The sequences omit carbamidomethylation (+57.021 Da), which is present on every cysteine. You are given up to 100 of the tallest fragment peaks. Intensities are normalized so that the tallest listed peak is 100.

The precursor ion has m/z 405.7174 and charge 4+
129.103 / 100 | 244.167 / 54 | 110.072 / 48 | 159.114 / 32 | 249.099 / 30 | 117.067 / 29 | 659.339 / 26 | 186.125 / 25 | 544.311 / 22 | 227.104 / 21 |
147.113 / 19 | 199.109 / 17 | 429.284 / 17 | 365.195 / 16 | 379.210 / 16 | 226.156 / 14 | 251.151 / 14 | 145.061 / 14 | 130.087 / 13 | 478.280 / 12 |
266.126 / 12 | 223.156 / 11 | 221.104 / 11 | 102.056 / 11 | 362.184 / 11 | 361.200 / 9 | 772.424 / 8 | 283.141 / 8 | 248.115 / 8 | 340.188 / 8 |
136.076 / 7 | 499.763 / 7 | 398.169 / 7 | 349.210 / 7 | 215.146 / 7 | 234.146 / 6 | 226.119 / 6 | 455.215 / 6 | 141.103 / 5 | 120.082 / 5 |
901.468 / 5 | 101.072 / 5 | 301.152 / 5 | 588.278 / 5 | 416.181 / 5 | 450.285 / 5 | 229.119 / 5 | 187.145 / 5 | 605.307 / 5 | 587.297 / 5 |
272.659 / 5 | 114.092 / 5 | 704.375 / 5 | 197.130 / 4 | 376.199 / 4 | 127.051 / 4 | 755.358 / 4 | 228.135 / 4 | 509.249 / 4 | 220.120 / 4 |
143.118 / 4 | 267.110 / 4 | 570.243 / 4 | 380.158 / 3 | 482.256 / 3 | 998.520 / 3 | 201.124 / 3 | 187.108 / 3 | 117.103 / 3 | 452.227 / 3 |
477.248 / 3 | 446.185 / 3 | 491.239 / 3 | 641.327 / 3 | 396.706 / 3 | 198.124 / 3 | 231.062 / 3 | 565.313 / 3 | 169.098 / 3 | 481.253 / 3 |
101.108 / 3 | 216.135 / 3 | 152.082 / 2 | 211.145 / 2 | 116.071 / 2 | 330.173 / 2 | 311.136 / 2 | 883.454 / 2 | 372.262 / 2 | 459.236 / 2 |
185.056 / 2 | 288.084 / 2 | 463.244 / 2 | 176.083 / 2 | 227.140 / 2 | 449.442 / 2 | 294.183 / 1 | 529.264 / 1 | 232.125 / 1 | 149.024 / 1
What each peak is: 147.11 -> y1+, 244.17 -> y2+, 372.26 -> y3+, 429.28 -> y4+, 215.15 -> y4++, 544.31 -> y5+, 272.66 -> y5++, 659.34 -> y6+, 330.17 -> y6++, 772.42 -> y7+, 901.47 -> y8+, 998.52 -> y9+, 499.76 -> y9++, 145.06 -> b2+, 509.25 -> b5+, 129.10 -> y1-H2O+, 130.09 -> y1-NH3+, 226.16 -> y2-H2O+, 227.14 -> y2-NH3+, 641.33 -> y6-H2O+, 883.45 -> y8-H2O+, 127.05 -> b2-H2O+, 226.12 -> b3-H2O+, 491.24 -> b5-H2O+, 605.31 -> b6-NH3+, 117.07 -> a2+, 216.14 -> a3+, 481.25 -> a5+, 288.08 -> internal DDG, 301.15 -> internal DGK, 340.19 -> internal LPE, 365.20 -> internal VQH, 379.21 -> internal QHL, 416.18 -> internal DDGK, 452.23 -> internal SVQH, 455.22 -> internal PELD, 477.25 -> internal HLPE, 478.28 -> internal VQHL, 570.24 -> internal PELDD, 101.07 -> imm. Q, 101.11 -> imm. K, 102.06 -> imm. E, 110.07 -> imm. H
Potential peptides:
#1 GSVQHLPELDDGKPK | 99%
Formula: C70H114N20O24
Precursor error: +5.6 ppm
Protein match: Fetuin B (FETUB, F6RRV1)
Precursor neutral mass: 1618.840 Da

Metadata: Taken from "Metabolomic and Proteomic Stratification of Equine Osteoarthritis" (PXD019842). The sample was taken from Equus caballus. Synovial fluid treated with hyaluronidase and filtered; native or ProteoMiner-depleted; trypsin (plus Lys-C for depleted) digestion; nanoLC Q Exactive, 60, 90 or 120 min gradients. The sample: material: synovial fluid; extract: ProteoMiner depleted. Cleaved with trypsin. MS used: Q Exactive.